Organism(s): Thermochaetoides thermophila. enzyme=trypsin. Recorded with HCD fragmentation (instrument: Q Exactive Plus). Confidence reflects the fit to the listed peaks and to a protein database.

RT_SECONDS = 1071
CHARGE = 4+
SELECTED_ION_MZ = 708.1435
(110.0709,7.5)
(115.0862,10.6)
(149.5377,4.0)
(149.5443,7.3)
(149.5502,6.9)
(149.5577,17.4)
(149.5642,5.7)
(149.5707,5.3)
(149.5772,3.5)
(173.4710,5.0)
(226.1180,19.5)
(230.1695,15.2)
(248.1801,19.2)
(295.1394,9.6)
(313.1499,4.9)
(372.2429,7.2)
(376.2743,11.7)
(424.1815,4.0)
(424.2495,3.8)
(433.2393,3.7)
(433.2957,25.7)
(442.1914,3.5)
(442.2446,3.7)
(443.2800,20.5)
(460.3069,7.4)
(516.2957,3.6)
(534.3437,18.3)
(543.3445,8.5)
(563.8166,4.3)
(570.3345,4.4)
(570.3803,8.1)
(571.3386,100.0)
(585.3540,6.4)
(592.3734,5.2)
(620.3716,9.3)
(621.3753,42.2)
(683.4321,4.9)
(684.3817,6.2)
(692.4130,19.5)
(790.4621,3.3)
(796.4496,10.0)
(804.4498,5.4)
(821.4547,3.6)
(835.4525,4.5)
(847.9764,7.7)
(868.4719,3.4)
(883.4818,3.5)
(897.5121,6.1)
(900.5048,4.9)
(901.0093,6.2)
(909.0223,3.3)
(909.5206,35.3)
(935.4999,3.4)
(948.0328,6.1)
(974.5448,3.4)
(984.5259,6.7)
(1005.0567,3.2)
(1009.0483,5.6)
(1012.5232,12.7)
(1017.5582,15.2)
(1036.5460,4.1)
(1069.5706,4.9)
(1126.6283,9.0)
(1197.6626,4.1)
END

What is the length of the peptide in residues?
It contains 21 residues.

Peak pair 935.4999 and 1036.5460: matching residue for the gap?
The residue matching the gap of 101.0461 is threonine (T), residue mass 101.0477.

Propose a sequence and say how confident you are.
[+229.1629]-AAAQPQSEPLK[+229.1629]DVTNEASTGK[+229.1629] (99%)

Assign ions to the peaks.
226.12,QP internal
230.17,whole tag
295.14,PQS-H2O internal
313.15,PQS internal
372.24,b2
376.27,y1
433.30,y2
442.19,PQSE internal
443.28,b3
534.34,y3
543.34,a4
571.34,b4
621.38,y4
683.43,PLK[+229.1629]D internal
692.41,y5
790.46,b11(2+)
796.45,b6
804.45,y11(2+)
821.45,y6
847.98,b12(2+)
883.48,b7
897.51,b13(2+)
901.01,y13-NH3(2+)
909.52,y13(2+)
935.50,y7
948.03,b14(2+)
984.53,a8
1005.06,b15(2+)
1009.05,y15-NH3(2+)
1012.52,b8
1017.56,y15(2+)
1036.55,y8
1069.57,b16(2+)

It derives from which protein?
RRM domain-containing protein (CTHT_0034440, G0S6C7, Chaetomium thermophilum), residues 193 to 213.

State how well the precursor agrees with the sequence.
Theory gives m/z 708.1445; the error is then -1.4 ppm.